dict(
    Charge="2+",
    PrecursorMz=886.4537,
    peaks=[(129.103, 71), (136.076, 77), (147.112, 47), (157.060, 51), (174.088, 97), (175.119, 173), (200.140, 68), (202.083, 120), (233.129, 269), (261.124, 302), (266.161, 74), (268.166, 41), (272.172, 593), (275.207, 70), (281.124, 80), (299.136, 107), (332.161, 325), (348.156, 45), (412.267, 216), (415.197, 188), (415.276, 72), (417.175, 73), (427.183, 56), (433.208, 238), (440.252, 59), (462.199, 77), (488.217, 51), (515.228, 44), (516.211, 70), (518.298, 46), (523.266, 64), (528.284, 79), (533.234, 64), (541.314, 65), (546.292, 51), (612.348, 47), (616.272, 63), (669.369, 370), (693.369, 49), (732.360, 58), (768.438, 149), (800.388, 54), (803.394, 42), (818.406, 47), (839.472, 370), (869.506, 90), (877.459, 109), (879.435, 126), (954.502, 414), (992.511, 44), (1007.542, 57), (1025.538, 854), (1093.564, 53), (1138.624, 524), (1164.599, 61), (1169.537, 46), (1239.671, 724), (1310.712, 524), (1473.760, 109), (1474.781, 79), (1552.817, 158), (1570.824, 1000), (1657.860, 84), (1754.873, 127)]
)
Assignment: NSPYATLADAVGAEHKK, probability 0.99
Elemental formula: C77H122N22O26
Calculated monoisotopic mass: 1770.8901 Da
Error: +1.6 ppm
Explained intensity: 76%
Bonds covered: 16 of 16
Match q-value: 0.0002
Protein's organism: Streptomyces rimosus
Stretches of unproven order: none
Peak annotations: y1-H2O at 129.103 | Imm-Y at 136.076 | y1 at 147.112 | a2 at 174.088 | b2 at 202.083 | int(PY-CO) at 233.129 | int(PY) at 261.124 | int(HK) at 266.161 | y2 at 275.207 | b3-H2O at 281.124 | b3 at 299.136 | int(PYA) at 332.161 | int(SPY) at 348.156 | y3 at 412.267 | int(PYAT) at 433.208 | b4 at 462.199 | b5-H2O at 515.228 | b5-NH3 at 516.211 | b5 at 533.234 | y4 at 541.314 | int(PYATL) at 546.292 | y5 at 612.348 | b6-H2O at 616.272 | y6 at 669.369 | y7 at 768.438 | b8-H2O at 800.388 | b8 at 818.406 | y8 at 839.472 | y9 at 954.502 | y10 at 1025.538 | y11 at 1138.624 | y12 at 1239.671 | y13 at 1310.712 | y14 at 1473.760 | y15-H2O at 1552.817 | y15 at 1570.824 | y16 at 1657.860

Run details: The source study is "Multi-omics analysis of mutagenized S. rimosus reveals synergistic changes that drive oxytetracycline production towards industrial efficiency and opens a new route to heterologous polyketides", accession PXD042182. Species: Streptomyces rimosus subsp. rimosus. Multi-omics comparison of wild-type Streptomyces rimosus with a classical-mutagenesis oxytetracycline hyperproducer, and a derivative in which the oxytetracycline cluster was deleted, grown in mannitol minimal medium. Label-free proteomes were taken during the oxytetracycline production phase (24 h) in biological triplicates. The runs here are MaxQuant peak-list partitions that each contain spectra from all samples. Experimental condition: material: cells. The peptides come from proteins digested with trypsin. The mass spectrometer used for acquisition was Q Exactive HF. Peaks come from MaxQuant's processed lists, in which most multiply charged fragments are given as 1+.